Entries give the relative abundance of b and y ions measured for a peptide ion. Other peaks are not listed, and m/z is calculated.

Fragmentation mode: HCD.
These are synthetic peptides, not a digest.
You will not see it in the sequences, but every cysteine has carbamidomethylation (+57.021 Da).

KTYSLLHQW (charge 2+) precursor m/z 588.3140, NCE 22
205.097 15 y1
230.150 15 b2
333.156 33 y2
393.213 3 b3
422.240 9 b7^2+
470.215 32 y3
480.245 4 b4
486.269 100 b8^2+
583.299 15 y4
593.329 11 b5
696.383 7 y5
706.413 17 b6
783.415 16 y6
843.472 64 b7
946.478 41 y7
971.531 10 b8
1047.526 66 y8

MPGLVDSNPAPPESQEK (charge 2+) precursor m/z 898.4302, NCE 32
147.113 2 y1
229.101 4 b2
276.155 2 y2
286.122 11 b3
399.206 9 b4
404.214 1 y3
491.246 8 y4
491.746 1 y9^2+
498.274 5 b5
613.301 5 b6
620.289 2 y5
699.331 1 y13^2+
700.333 2 b7
717.341 10 y6
784.384 1 y15^2+
814.376 100 b8
814.394 100 y7
832.910 5 y16^2+
885.431 5 y8
911.429 1 b9
982.466 37 b10
982.484 37 y9
1079.519 1 b11
1096.527 4 y10
1183.559 7 y11
1298.586 10 y12
1305.614 1 b13
1397.654 6 y13
1510.738 1 y14
1567.760 3 y15
1664.813 1 y16

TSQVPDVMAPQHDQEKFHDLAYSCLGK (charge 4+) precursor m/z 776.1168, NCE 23
147.113 1 y1
189.087 4 b2
204.134 1 y2
317.146 16 b3
416.214 19 b4
564.281 1 y5
582.279 1 y10^2+
655.814 1 y11^2+
727.362 2 b7
748.688 2 y19^3+
792.368 3 y20^3+
792.374 3 b21^3+
825.391 1 y21^3+
863.734 1 y22^3+
896.084 71 y23^3+
896.420 100 b16^2+
911.466 1 y8
929.107 7 y24^3+
929.440 12 b9
966.778 2 b25^3+
971.793 2 y25^3+
1026.492 1 y9
1087.010 3 y18^2+
1122.529 1 y19^2+
1343.623 1 y23^2+

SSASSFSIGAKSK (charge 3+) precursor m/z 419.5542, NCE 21
147.113 2 y1
175.071 23 b2
234.145 3 y2
245.653 3 y5^2+
246.108 2 b3
302.195 2 y6^2+
333.140 1 b4
345.711 2 y7^2+
362.240 1 y3
433.277 2 y4
462.761 16 y9^2+
490.298 23 y5
506.277 45 y10^2+
541.796 100 y11^2+
567.241 1 b6
585.312 25 y12^2+
603.382 6 y6
654.273 1 b7
690.414 10 y7
837.483 3 y8
924.515 3 y9
1011.547 1 y10

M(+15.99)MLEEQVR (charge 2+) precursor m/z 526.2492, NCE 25
175.119 10 y1
274.187 7 y2
279.083 34 b2
387.211 2 y6^2+
392.167 30 b3
402.246 8 y3
521.210 3 b4
531.289 28 y4
660.331 80 y5
773.415 100 y6
904.456 16 y7